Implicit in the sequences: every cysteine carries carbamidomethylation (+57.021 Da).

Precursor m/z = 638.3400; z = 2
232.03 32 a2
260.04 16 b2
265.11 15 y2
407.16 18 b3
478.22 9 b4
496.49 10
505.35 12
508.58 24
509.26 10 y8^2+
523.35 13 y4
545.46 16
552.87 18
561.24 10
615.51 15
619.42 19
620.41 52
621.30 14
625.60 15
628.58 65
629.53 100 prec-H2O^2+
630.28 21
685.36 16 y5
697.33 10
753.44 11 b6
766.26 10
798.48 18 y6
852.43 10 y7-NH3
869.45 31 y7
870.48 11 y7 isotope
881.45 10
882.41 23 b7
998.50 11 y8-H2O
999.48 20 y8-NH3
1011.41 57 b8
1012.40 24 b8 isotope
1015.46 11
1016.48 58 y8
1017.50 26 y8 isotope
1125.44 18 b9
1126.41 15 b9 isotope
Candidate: CVFALR[+6.0201]EENK[+4.0251] [confident, 99%]
Mass error: -2.5 ppm; Matched intensity: 63%; Source protein: Acetyl-CoA carboxylase 1 (ACACA, Q13085); Position in protein: 1009-1018; Taxon: Homo sapiens; Neutral mass: 1274.665 Da

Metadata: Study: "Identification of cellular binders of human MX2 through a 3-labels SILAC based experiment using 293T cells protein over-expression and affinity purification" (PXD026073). Sample origin: Homo sapiens. enzyme=trypsin. The instrument used was LTQ Orbitrap Velos. The fragment scans are low resolution (about ±0.5 m/z).